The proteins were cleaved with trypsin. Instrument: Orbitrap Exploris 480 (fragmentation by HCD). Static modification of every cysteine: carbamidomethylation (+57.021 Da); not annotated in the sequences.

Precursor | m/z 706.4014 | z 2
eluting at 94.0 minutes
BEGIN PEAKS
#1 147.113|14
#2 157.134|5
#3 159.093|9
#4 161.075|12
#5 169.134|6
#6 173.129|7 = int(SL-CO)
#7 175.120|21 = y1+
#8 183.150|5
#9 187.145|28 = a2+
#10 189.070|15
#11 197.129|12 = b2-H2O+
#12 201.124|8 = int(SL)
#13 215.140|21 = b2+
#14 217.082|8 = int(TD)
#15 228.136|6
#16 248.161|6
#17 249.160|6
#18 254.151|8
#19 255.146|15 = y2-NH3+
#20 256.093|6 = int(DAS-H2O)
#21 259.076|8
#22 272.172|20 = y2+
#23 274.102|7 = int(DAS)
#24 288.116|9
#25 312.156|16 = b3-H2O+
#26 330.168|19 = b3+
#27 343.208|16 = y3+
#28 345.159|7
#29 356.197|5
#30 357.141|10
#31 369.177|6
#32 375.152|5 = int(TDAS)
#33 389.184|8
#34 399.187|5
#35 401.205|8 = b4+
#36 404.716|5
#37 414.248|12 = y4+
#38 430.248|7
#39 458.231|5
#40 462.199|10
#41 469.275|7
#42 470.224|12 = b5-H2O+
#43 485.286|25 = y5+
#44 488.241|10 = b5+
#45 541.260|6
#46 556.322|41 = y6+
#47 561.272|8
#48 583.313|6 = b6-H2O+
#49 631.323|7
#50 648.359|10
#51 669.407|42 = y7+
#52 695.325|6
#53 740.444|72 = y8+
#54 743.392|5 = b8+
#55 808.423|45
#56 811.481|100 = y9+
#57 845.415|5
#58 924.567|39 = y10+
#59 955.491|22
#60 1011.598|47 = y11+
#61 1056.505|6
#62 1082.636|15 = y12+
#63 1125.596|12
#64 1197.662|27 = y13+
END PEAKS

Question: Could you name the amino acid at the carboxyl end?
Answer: Arginine, i.e. R.

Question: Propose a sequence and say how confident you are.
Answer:
1) LTDASLAALAAAAPR (confidence 0.99)

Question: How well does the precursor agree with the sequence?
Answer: The computed m/z is 706.3988; the error is therefore +3.7 ppm.